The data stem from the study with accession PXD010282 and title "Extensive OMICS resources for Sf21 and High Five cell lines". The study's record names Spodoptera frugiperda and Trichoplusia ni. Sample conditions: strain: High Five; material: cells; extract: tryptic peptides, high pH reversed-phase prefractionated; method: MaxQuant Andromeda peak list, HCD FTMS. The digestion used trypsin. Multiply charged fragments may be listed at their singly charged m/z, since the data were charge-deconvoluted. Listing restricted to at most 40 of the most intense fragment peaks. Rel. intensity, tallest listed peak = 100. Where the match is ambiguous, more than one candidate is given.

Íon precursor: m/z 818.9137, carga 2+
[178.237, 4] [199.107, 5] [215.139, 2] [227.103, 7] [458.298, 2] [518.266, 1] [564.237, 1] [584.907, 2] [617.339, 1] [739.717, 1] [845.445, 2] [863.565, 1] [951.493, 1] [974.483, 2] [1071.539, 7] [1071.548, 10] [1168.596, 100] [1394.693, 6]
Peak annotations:
y4+	518.266
y5+ +V	617.339
y7+ +DI	845.445
y8+ +E	974.483
y9+ +P	1071.539
y10+ +P	1168.596
y12+ +PE	1394.693
a2+	215.139
int. EP-CO	199.107
int. EP	227.103
First choice: LEPEPPEDIVQSQR [99%]
Chemical formula: C70H113N19O26
Mass error: +1.5 ppm
Backbone bonds with an ion: 7 of 13
Stretches of unproven order: L1-E2, P3-E4, D8-I9, Q11-R14